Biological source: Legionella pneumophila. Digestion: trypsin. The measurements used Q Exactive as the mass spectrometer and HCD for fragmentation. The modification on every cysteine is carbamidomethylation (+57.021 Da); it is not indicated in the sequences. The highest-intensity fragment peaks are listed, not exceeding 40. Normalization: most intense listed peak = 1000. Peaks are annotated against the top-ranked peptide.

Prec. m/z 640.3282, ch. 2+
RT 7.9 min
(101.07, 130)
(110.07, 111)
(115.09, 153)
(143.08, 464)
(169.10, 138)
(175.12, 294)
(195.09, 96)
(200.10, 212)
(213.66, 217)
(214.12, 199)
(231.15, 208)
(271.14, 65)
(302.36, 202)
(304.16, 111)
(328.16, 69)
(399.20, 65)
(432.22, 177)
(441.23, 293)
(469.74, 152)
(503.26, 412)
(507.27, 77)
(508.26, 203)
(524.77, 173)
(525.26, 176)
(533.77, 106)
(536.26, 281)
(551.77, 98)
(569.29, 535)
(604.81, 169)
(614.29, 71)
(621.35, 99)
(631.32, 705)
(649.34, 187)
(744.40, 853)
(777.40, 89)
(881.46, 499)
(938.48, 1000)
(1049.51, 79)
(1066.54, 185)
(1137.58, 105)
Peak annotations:
- immonium Q, 101.07
- immonium H, 110.07
- a2, 115.09
- b2, 143.08
- y1, 175.12
- int(GH), 195.09
- int(AQ), 200.10
- b3, 214.12
- int(AAQ), 271.14
- y2, 304.16
- int(QAQ), 328.16
- b5, 399.20
- y3, 432.22
- y7++, 441.23
- y8++, 469.74
- y4, 503.26
- a6, 508.26
- y9-H2O++, 524.77
- y9-NH3++, 525.26
- y9++, 533.77
- b6, 536.26
- y10++, 569.29
- y11++, 604.81
- y5-NH3, 614.29
- a7, 621.35
- y5, 631.32
- b7, 649.34
- y6, 744.40
- b8, 777.40
- y7, 881.46
- y8, 938.48
- y9-NH3, 1049.51
- y9, 1066.54
- y10, 1137.58
Candidate: AAAQGHLQAQER 99%
Modified residues: none; Elemental formula: C52H86N20O18; Precursor error: -0.8 ppm; Share of listed intensity explained: 90%; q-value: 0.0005; Precursor neutral mass: 1278.642 Da